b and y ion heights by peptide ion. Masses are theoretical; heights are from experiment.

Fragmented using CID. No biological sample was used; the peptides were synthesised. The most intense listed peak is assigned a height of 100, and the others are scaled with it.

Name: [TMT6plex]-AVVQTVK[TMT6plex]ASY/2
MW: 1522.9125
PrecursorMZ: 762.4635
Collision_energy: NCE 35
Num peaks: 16
301.207 36 b1+
398.742 3 y5++
400.276 53 b2+
499.344 36 b3+
592.892 100 b7++
627.403 38 b4+
628.411 86 b8++
671.927 74 b9++
697.408 43 y4+
728.450 17 b5+
796.477 18 y5+
827.519 16 b6+
897.524 38 y6+
1025.583 45 y7+
1124.651 60 y8+
1223.720 30 y9+

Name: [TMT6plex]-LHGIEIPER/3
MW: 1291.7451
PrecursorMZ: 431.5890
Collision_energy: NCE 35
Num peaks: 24
175.119 9 y1+
201.111 9 y3++
240.660 16 b2++
257.653 2 y4++
269.171 29 b3++
304.162 2 y2+
322.174 1 y5++
325.713 37 b4++
343.254 7 b1+
378.716 3 y6++
390.234 100 b5++
401.214 81 y3+
407.227 3 y7++
446.776 29 b6++
480.313 27 b2+
514.298 31 y4+
537.335 32 b3+
559.824 6 b8++
643.341 71 y5+
650.419 8 b4+
756.425 3 y6+
779.461 7 b5+
813.446 6 y7+
892.545 3 b6+

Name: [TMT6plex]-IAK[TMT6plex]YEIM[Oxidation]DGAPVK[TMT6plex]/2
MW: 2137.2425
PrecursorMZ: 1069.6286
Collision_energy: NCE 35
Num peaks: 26
343.254 2 b1+
376.276 18 y1+
414.291 2 b2+
475.344 2 y2+
572.397 54 y3+
643.434 3 y4+
700.456 100 y5+
719.904 4 b8++
748.415 1 b9++
771.549 16 b3+
783.934 3 b10++
815.482 6 y6+
862.987 2 y11++
881.994 4 b12++
898.505 15 y12++
934.613 14 b4+
962.518 4 y7+
1176.739 13 b6+
1204.645 3 y9+
1323.775 2 b7+
1367.708 6 y10+
1438.802 52 b8+
1495.823 2 b9+
1566.860 21 b10+
1762.981 7 b12+
1796.003 2 y12+

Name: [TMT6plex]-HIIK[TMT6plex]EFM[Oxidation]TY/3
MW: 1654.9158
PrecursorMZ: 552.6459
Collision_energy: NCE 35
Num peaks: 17
182.081 7 y1+
283.129 35 y2+
297.202 6 b3++
367.229 10 b1+
430.164 10 y3+
475.831 81 b4++
480.313 17 b2+
540.352 75 b5++
577.233 4 y4+
588.812 6 y7++
593.397 7 b3+
613.887 74 b6++
645.354 4 y8++
687.404 100 b7++
706.275 10 y5+
737.928 43 b8++
1063.533 4 y6+

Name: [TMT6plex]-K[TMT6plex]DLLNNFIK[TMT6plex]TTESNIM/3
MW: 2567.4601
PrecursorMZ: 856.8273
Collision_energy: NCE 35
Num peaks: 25
351.731 25 b2++
408.273 8 b3++
464.815 8 b4++
521.837 12 b5++
578.858 38 b6++
587.428 8 b1+
652.392 58 b7++
702.455 83 b2+
708.934 38 b8++
763.908 100 y11++
795.355 8 y7+
815.539 17 b3+
820.929 4 y12++
887.563 54 b9++
928.623 8 b4+
938.087 8 b10++
988.611 17 b11++
1042.666 4 b5+
1053.132 42 b12++
1096.648 17 b13++
1152.613 25 y8+
1153.670 83 b14++
1156.709 4 b6+
1210.212 12 b15++
1265.697 8 y9+

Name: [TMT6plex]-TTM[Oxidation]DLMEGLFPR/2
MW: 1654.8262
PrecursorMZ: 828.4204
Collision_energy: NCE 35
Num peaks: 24
272.172 5 y2+
331.218 8 b1+
359.698 3 y6++
419.240 6 y3+
432.266 5 b2+
532.324 4 y4+
579.301 3 b3+
589.346 66 y5+
612.791 2 y10++
663.315 2 y11++
694.328 42 b4+
718.388 10 y6+
807.412 16 b5+
849.429 10 y7+
938.452 7 b6+
962.513 100 y8+
1067.495 31 b7+
1077.540 10 y9+
1124.516 6 b8+
1224.575 4 y10+
1237.601 9 b9+
1325.623 7 y11+
1384.669 11 b10+
1481.722 4 b11+

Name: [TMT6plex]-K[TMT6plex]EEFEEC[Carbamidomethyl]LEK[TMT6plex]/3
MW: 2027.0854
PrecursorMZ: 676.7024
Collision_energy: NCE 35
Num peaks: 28
294.218 4 b1++
358.739 25 b2++
376.276 41 y1+
389.720 2 y4++
423.260 58 b3++
496.794 28 b4++
505.318 66 y2+
561.316 98 b5++
587.428 3 b1+
618.402 42 y3+
625.837 100 b6++
705.852 58 b7++
716.471 13 b2+
762.394 31 b8++
778.433 43 y4+
826.916 40 b9++
845.513 6 b3+
907.476 28 y5+
992.582 5 b4+
1036.518 10 y6+
1121.624 8 b5+
1183.587 12 y7+
1250.667 8 b6+
1312.629 5 y8+
1410.698 1 b7+
1441.672 2 y9+
1523.782 1 b8+
1652.824 1 b9+

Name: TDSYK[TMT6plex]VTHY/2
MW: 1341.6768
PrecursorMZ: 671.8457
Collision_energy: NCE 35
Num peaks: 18
304.114 2 b3+
319.140 34 y2+
412.721 2 b5++
420.188 22 y3+
438.761 5 y5++
467.177 1 b4+
512.779 3 b7++
519.256 10 y4+
520.292 8 y6++
563.808 82 y7++
581.309 100 b8++
621.322 4 y8++
824.435 18 b5+
876.514 4 y5+
923.504 42 b6+
1024.551 51 b7+
1039.577 1 y6+
1126.609 1 y7+